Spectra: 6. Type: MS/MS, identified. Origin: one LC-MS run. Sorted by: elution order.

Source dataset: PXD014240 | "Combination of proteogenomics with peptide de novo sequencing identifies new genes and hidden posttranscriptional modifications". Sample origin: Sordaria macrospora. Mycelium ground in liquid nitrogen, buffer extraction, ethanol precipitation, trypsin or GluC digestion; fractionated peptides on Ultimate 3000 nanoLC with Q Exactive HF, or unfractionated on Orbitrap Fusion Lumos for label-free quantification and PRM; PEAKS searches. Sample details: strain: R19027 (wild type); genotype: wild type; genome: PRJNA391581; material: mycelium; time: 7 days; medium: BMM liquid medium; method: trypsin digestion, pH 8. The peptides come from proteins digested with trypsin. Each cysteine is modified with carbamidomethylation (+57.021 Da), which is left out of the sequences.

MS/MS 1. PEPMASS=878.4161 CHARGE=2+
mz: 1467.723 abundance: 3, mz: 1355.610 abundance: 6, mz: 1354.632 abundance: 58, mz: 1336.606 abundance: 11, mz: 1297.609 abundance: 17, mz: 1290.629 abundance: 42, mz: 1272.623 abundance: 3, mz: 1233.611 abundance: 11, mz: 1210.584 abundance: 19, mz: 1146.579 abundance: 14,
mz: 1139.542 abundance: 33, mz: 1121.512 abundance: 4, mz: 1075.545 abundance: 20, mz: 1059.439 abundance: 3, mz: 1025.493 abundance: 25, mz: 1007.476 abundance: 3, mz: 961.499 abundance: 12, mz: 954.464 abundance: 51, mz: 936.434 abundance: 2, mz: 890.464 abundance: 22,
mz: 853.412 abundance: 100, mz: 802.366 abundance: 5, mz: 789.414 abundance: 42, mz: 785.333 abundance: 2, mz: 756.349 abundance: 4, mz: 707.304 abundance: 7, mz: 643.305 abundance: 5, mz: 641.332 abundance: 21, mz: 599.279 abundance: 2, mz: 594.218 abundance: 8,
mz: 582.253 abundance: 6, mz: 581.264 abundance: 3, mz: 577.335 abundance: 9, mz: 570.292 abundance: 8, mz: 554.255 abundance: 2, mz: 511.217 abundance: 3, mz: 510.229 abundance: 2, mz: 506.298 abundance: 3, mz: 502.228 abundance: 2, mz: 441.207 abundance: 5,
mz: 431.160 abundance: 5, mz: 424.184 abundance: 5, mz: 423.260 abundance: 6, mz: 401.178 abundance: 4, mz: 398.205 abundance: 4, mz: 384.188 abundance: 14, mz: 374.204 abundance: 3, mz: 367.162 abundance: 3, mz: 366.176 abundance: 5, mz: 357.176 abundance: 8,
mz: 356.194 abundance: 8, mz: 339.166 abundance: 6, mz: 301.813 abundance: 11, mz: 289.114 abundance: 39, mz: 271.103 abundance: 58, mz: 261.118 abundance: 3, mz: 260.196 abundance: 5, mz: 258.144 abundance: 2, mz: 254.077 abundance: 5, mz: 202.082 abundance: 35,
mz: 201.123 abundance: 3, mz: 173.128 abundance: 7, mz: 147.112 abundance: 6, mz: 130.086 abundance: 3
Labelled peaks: 147.112 is y1+, 260.196 is y2+, 423.260 is y3+, 570.292 is y4+, 641.332 is y5+, 756.349 is y6+, 853.412 is y7+, 954.464 is y8+, 1025.493 is y9+, 1139.542 is y10+, 1210.584 is y11+, 1297.609 is y12+, 1354.632 is y13+, 1467.723 is y14+, 202.082 is b2+, 289.114 is b3+, 802.366 is b9+, 130.086 is y1-NH3+, 506.298 is y4-CH4SO+, 577.335 is y5-CH4SO+, 789.414 is y7-CH4SO+, 890.464 is y8-CH4SO+, 961.499 is y9-CH4SO+, 1007.476 is y9-H2O+, 1075.545 is y10-CH4SO+, 1146.579 is y11-CH4SO+, 1233.611 is y12-CH4SO+, 1290.629 is y13-CH4SO+, 1336.606 is y13-H2O+, 271.103 is b3-H2O+, 384.188 is b4-H2O+, 441.207 is b5-H2O+, 599.279 is b7-H2O+, 785.333 is b9-NH3+, 261.118 is a3+, 173.128 is internal SI-CO, 201.123 is internal SI, 258.144 is internal SIG, 431.160 is internal PDAM[+15.9949], 594.218 is internal PDAM[+15.9949]Y, 707.304 is internal PDAM[+15.9949]YL
Leading candidate: SNSIGSANATPDAM[+15.9949]YLK, near certain, 99%
Mods: oxidation on M14 | Elemental formula: C73H118N20O28S | Precursor error: +1.8 ppm | Cleavages seen: 15 of 16 | Organism: Sordaria macrospora | Stretches of unproven order: S1-N2

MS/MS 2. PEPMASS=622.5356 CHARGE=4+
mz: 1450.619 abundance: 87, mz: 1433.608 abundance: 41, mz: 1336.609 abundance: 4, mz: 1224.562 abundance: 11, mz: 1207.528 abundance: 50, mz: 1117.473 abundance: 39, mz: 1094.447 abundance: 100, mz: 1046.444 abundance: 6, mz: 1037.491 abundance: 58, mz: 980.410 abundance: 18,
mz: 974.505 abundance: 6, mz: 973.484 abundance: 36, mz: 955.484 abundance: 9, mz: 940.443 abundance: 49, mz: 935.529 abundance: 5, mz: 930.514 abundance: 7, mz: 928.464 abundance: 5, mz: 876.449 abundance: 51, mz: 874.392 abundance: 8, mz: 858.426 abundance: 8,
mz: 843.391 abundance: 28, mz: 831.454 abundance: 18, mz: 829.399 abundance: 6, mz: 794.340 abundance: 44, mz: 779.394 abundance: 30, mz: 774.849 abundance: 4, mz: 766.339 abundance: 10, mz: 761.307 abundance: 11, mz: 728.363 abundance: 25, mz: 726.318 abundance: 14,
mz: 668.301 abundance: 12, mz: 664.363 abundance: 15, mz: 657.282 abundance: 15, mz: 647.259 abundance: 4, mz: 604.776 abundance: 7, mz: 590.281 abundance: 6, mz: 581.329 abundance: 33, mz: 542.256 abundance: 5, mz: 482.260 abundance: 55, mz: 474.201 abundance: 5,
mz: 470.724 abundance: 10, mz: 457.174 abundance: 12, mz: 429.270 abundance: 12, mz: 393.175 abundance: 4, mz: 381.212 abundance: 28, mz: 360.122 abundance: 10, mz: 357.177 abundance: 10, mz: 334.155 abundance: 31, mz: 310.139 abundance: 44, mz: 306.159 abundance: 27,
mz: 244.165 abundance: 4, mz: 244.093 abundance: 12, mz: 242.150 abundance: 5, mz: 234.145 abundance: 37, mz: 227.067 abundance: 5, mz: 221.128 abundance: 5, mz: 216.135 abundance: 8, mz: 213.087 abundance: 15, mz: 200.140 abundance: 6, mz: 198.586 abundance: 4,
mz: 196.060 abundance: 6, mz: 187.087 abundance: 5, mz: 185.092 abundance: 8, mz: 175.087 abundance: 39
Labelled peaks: 234.145 is y2+, 381.212 is y3+, 482.260 is y4+, 581.329 is y5+, 728.363 is y6+, 843.391 is y7+, 940.443 is y8+, 470.724 is y8++, 1037.491 is y9+, 334.155 is b2+, 542.256 is b4+, 657.282 is b5+, 794.340 is b6+, 980.410 is b7+, 1094.447 is b8+, 1207.528 is b9+, 668.301 is b10++, 1450.619 is b11+, 216.135 is y2-H2O+, 664.363 is y6-CH4SO+, 779.394 is y7-CH4SO+, 876.449 is y8-CH4SO+, 1433.608 is b11-NH3+, 306.159 is a2+, 766.339 is a6+, 185.092 is internal DP-CO, 213.087 is internal DP, 242.150 is internal LQ, 244.093 is internal QD, 310.139 is internal DPP, 357.177 is internal LQD, 360.122 is internal PDM[+15.9949], 457.174 is internal PPDM[+15.9949]
Leading candidate: FWAHDHWNLQDPPDM[+15.9949]VTFSK, near certain, 99%
Mods: oxidation on M15 | Elemental formula: C115H155N29O32S | Precursor error: +0.8 ppm | Cleavages seen: 16 of 19 | Organism: Sordaria macrospora | Stretches of unproven order: F1-W2, A3-H4, S19-K20

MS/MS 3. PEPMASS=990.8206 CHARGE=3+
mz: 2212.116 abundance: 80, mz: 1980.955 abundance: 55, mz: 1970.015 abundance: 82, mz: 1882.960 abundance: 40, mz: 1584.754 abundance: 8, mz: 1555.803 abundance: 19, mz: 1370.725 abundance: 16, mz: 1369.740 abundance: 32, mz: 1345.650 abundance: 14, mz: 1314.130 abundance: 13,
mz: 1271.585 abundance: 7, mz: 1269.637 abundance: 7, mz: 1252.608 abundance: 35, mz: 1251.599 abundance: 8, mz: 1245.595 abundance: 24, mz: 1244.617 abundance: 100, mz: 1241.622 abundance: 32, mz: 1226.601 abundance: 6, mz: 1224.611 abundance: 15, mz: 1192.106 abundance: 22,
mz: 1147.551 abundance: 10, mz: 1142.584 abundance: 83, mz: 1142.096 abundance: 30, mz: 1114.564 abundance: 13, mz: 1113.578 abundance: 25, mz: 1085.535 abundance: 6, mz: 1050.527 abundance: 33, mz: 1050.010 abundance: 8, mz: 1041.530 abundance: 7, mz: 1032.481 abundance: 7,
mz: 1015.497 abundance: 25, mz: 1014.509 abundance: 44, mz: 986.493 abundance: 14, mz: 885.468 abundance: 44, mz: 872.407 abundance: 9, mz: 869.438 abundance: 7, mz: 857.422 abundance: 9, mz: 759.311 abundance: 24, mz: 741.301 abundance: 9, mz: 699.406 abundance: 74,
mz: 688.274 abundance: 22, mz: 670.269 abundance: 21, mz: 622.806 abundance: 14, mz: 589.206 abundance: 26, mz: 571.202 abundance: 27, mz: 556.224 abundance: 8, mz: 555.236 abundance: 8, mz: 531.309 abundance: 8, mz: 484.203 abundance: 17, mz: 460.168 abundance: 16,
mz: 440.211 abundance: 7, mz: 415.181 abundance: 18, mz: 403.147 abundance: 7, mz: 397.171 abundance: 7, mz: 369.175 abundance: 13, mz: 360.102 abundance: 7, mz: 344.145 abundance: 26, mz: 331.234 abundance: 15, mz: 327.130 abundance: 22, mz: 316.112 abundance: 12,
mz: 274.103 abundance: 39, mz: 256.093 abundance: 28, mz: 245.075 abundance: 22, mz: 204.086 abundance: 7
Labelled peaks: 331.234 is y3+, 531.309 is y5+, 699.406 is y7+, 885.468 is y9+, 1014.509 is y10+, 1113.578 is y11+, 1241.622 is y12+, 1369.740 is y13+, 1555.803 is y15+, 1882.960 is y18+, 1970.015 is y19+, 1050.010 is y20++, 2212.116 is y21+, 1142.096 is y22++, 274.103 is b3+, 460.168 is b5+, 589.206 is b6+, 688.274 is b7+, 759.311 is b8+, 872.407 is b9+, 1224.611 is y12-NH3+, 1041.530 is y20-NH3++, 256.093 is b3-H2O+, 327.130 is b4-H2O+, 571.202 is b6-H2O+, 670.269 is b7-H2O+, 741.301 is b8-H2O+, 245.075 is internal DE, 316.112 is internal ADE, 344.145 is internal DEV, 369.175 is internal EPAA, 403.147 is internal SADE, 415.181 is internal ADEV, 440.211 is internal PAAEA
Leading candidate: DASADEVALESPTESVKQVEGEPAAEALK, near certain, 99%
Mods: none | Elemental formula: C125H204N32O51 | Precursor error: +1.6 ppm | Cleavages seen: 17 of 28 | Organism: Sordaria macrospora | Stretches of unproven order: D1-S3, A4-D5, P12-E14, S15-V16, G21-E22, P23-A24, A25-E26, A27-K29

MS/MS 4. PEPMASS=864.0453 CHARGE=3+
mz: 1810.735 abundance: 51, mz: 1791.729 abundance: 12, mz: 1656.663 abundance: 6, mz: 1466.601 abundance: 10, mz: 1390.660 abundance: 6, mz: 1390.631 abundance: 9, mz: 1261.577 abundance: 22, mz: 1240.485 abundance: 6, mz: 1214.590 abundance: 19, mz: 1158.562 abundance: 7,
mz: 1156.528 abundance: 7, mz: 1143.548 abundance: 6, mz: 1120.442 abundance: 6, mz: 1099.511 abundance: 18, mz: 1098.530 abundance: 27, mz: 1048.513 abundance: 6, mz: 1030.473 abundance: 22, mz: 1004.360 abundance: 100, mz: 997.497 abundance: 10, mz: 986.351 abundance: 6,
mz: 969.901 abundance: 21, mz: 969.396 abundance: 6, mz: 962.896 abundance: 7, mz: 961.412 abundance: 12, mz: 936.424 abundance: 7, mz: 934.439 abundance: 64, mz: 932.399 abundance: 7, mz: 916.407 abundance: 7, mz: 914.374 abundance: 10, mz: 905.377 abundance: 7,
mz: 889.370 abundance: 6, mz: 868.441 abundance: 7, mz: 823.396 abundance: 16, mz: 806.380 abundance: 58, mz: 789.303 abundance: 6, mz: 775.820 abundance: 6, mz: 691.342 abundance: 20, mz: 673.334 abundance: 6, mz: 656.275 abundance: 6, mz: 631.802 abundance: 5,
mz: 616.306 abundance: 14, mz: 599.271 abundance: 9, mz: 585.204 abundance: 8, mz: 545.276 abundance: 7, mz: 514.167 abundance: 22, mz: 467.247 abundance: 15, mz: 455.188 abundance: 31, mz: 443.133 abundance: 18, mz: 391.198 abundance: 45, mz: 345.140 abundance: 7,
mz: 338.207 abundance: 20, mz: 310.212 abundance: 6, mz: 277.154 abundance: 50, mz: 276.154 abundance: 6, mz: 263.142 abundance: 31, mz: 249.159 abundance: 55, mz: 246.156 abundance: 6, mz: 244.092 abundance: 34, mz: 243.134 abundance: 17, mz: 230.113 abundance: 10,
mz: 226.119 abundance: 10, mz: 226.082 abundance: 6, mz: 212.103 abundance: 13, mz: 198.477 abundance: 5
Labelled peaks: 263.142 is y2+, 1099.511 is y10+, 277.154 is b2+, 391.198 is b3+, 545.276 is b5+, 616.306 is b6+, 673.334 is b7+, 932.399 is b10+, 599.271 is b6-NH3+, 969.901 is b20-H2O++, 249.159 is a2+, 226.119 is internal PGA, 345.140 is internal TQD, 455.188 is internal PGAGGD
Leading candidate: YLNPGAGGDSMDTDPHGGLTQDQIM, very likely, 90%
Mods: none | Elemental formula: C107H164N30O41S2 | Precursor error: +1.1 ppm | Cleavages seen: 8 of 24 | Organism: Sordaria macrospora | Stretches of unproven order: Y1-L2, P4-G5, G8-S10, M11-P15, H16-Q23, I24-M25

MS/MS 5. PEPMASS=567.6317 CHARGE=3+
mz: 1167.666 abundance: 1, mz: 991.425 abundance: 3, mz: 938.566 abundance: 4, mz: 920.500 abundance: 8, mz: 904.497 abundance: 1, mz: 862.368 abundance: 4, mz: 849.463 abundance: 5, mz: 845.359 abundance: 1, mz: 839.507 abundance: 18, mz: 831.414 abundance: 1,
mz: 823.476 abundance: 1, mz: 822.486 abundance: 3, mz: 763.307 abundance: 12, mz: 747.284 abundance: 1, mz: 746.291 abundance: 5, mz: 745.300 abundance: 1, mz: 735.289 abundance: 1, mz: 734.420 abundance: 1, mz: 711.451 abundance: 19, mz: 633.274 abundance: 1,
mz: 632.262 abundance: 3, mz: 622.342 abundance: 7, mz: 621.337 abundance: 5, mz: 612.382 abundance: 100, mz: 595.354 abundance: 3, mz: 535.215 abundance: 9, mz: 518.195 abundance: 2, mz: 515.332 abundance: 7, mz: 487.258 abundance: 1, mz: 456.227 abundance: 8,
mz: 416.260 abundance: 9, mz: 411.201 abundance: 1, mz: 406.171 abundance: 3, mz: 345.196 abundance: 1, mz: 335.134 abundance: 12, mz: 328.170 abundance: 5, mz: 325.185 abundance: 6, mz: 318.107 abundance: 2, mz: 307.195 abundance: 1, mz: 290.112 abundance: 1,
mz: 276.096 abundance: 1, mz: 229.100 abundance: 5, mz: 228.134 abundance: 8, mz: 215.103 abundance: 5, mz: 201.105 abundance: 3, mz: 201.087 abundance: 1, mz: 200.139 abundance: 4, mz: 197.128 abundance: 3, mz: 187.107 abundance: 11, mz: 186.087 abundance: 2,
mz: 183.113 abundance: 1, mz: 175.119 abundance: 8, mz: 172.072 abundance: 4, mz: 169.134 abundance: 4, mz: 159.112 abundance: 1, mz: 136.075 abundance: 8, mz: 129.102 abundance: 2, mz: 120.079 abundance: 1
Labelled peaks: 175.119 is y1+, 416.260 is y3+, 515.332 is y4+, 612.382 is y5+, 711.451 is y6+, 839.507 is y7+, 938.566 is y8+, 172.072 is b2+, 335.134 is b3+, 406.171 is b4+, 535.215 is b5+, 632.262 is b6+, 763.307 is b7+, 862.368 is b8+, 595.354 is y5-NH3+, 822.486 is y7-NH3+, 318.107 is b3-NH3+, 745.300 is b7-H2O+, 169.134 is internal VP-CO, 197.128 is internal VP, 200.139 is internal VQ-CO, 201.087 is internal AE, 201.105 is internal PM-CO, 228.134 is internal VQ, 229.100 is internal PM, 325.185 is internal QVP, 328.170 is internal PMV, 456.227 is internal PMVQ, 136.075 is Imm-Y
Leading candidate: NGYAEPMVQVPVQIR, near certain, 99%
Mods: none | Elemental formula: C75H121N21O22S | Precursor error: +1.0 ppm | Cleavages seen: 12 of 14 | Organism: Sordaria macrospora | Stretches of unproven order: N1-G2, Q13-I14

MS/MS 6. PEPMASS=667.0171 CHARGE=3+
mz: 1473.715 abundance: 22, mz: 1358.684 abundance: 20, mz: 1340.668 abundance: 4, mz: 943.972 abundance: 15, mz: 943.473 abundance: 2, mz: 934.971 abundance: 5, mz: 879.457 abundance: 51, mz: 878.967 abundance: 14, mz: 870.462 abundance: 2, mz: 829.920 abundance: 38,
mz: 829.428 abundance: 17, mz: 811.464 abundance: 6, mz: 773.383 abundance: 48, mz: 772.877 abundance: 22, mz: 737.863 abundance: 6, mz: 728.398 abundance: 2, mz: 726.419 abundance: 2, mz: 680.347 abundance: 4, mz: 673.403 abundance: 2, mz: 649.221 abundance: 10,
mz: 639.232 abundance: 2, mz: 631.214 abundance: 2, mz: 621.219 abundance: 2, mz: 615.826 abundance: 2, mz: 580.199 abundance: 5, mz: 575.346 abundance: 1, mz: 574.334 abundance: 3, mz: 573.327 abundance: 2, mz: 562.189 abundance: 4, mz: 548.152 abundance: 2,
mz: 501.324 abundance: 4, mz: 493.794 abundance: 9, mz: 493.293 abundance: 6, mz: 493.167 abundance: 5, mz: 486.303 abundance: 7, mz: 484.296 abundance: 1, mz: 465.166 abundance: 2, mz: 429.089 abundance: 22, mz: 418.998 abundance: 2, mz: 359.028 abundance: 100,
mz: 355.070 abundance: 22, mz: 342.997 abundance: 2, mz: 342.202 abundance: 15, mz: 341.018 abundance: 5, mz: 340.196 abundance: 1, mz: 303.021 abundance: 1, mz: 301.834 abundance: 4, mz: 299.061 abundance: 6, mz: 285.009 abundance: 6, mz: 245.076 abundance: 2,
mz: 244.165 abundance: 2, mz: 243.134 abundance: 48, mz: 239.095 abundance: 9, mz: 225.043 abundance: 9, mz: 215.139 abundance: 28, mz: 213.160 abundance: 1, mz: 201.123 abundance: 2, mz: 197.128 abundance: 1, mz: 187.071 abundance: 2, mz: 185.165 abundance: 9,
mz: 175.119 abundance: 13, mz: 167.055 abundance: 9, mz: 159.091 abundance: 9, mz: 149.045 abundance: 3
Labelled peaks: 175.119 is y1+, 501.324 is y4+, 493.293 is y8++, 1358.684 is y11+, 1473.715 is y12+, 772.877 is y13++, 829.428 is y14++, 878.967 is y15++, 943.473 is y16++, 243.134 is b2+, 342.202 is b3+, 484.296 is y4-NH3+, 726.419 is y6-NH3+, 1340.668 is y11-H2O+, 934.971 is y16-NH3++, 215.139 is a2+
Leading candidate: IEVIADEEDEIIEAVRR, near certain, 99%
Mods: none | Elemental formula: C85H143N23O32 | Precursor error: +1.3 ppm | Cleavages seen: 9 of 16 | Organism: Sordaria macrospora | Stretches of unproven order: E7-D9, E10-E13, A14-R16